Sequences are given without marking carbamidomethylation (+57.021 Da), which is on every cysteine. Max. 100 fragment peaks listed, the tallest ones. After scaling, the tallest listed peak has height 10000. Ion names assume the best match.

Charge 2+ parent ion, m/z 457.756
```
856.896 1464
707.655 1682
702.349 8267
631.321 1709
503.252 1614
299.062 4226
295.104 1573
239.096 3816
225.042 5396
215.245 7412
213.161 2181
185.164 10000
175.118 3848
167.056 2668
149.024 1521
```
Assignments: a2 at 185.164; y6 at 702.349; y1 at 175.118; b2 at 213.161; y5 at 631.321; y4 at 503.252
Best candidate: VIAQQAER
Assignment confidence: near certain, 99%
Other possibilities: none close
Formula: C38H67N13O13; Share of listed intensity explained: 48%; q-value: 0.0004; Neutral mass: 913.497 Da; Order not fixed by the main ion series: V1-I2, Q5-E7

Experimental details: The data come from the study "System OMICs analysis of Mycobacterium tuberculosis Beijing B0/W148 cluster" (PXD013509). Material from Mycobacterium tuberculosis was analysed. Sample details: material: cells; medium: Middlebrook 7H9 with OADC; extract: whole-cell lysate, in-gel trypsin digest. Proteins were subjected to digestion with trypsin. Note that the instrument was Q Exactive.